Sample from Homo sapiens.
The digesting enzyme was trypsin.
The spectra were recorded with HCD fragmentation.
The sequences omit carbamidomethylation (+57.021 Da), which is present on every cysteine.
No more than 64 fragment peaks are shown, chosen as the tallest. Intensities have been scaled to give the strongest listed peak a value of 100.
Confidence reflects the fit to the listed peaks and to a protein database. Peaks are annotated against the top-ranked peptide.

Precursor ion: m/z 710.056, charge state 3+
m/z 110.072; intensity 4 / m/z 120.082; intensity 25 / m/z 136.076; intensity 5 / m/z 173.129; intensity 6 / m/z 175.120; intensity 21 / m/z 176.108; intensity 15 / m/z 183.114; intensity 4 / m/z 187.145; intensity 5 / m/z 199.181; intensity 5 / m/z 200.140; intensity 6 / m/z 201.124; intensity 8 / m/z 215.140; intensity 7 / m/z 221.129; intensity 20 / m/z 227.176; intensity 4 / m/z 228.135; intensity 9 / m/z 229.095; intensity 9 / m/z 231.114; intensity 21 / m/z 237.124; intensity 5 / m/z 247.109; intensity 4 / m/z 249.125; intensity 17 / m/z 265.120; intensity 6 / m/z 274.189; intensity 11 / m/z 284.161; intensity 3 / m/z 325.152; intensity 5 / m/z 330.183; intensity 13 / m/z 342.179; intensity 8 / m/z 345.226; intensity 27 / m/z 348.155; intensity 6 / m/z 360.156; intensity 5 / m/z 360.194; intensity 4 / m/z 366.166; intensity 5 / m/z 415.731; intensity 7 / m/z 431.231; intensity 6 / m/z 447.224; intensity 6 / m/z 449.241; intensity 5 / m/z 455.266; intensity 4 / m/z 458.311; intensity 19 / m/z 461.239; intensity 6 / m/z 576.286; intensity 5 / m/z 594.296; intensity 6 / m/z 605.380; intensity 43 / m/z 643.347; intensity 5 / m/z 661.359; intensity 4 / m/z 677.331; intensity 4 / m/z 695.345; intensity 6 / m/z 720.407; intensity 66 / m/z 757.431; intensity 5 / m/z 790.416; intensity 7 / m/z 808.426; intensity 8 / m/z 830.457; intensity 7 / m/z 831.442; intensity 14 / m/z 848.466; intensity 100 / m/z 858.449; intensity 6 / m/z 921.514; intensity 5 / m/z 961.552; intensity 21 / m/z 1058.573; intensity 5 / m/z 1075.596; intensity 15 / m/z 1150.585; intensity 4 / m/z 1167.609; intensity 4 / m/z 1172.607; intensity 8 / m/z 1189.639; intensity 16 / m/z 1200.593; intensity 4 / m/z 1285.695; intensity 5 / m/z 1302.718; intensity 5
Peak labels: 175.120 [y1 +R], 274.189 [y2 +V], 345.226 [y3 +A], 458.311 [y4 +L], 605.380 [y5 +F], 720.407 [y6 +D], 848.466 [y7 +Q], 961.552 [y8 +L], 1075.596 [y9 +N], 1189.639 [y10 +N], 1302.718 [y11 +L], 249.125 [b2 +FT], 449.241 [b4 +VT], 1167.609 [b10], 830.457 [y7-18], 831.442 [y7-17], 415.731 [y7-18^2], 1058.573 [y9-17], 1172.607 [y10-17], 1285.695 [y11-17], 643.347 [y11-17^2], 231.114 [b2-18], 330.183 [b3-18], 431.231 [b4-18], 594.296 [b5-18], 695.345 [b6-18], 808.426 [b7-18], 921.514 [b8-18], 1150.585 [b10-17], 221.129 [a2], 173.129 [internal TV-28], 183.114 [internal TV-18], 187.145 [internal TL-28], 199.181 [internal LL-28], 200.140 [internal LN-28], 201.124 [internal TV], 215.140 [internal TL], 227.176 [internal LL], 228.135 [internal LN], 229.095 [internal NN], 237.124 [internal TY-28], 247.109 [internal TY-18], 265.120 [internal TY], 342.179 [internal LNN], 348.155 [internal TYT-18], 366.166 [internal TYT], 447.224 [internal DFLA], 455.266 [internal LLNN], 120.082 [F immonium], 136.076 [Y immonium]
Potential peptides:
#1 FTVTYTLLNNLQDFLAVR [99%]
Formula: C99H154N24O28; Intensity explained: 89%; Bond coverage: 13 of 17; Source protein: Trafficking protein particle complex subunit 14 (TRAPPC14, Q8WVR3); Residues whose order the peaks leave open: F1-T2, V3-T4, Y5-L7